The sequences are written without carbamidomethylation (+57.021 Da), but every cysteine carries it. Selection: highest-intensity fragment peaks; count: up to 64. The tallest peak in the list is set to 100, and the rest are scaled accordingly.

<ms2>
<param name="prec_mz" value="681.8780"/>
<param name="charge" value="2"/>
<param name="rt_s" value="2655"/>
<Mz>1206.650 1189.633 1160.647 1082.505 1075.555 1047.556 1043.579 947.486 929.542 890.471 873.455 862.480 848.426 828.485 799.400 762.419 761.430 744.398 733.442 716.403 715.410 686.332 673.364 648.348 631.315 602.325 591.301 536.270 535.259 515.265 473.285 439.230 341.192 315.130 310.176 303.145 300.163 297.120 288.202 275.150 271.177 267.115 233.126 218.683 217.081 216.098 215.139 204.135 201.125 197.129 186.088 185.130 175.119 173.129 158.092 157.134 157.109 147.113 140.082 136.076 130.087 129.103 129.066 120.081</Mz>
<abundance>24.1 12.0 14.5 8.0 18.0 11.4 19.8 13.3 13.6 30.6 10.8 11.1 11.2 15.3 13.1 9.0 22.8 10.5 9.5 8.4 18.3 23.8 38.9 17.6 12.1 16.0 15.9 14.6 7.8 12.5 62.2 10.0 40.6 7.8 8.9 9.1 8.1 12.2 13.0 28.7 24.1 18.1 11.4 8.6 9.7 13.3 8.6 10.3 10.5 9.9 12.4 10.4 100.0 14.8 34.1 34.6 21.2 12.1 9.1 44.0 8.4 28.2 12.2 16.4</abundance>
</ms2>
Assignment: RYNTLIEGQLR - almost certain
Monoisotopic mass: 1361.7415 Da; Precursor error: -0.1 ppm; Explained intensity: 61%; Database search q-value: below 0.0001; Protein match: D-serine dehydratase (dsdA, B4EUC4); Position in protein: 96-106; Protein's organism: Proteus mirabilis; Residues whose order the peaks leave open: none
Peak labels:
175.12  y1
473.29  y4
136.08  imm. Y
673.36  parent-NH3²⁺
158.09  y1-NH3
890.47  b7
271.18  y2-NH3
1206.65  y10
761.43  b6
157.11  y1-H2O
1043.58  y9
715.41  y6
1075.56  b9
648.35  b5
602.33  y5
828.49  y7
929.54  y8
216.10  NT internal
947.49  b8
288.20  y2
186.09  GQ internal
297.12  EGQ-H2O internal
631.32  b5-NH3
1189.63  y10-NH3
1047.56  a9
862.48  a7
873.46  b7-NH3
744.40  b6-NH3
197.13  TL-H2O internal
303.15  b2-NH3
215.14  TL internal
535.26  b4
315.13  EGQ internal

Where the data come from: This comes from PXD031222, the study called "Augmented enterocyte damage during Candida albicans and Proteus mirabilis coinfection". Species listed for the study: Candida albicans and Proteus mirabilis HI4320. Sample details: strain: HI4320; medium: KBM cell culture medium; treatment: none (unconditioned medium); time: 5 h. The protein sample was treated with trypsin for digestion. For these measurements the instrument was Q Exactive HF.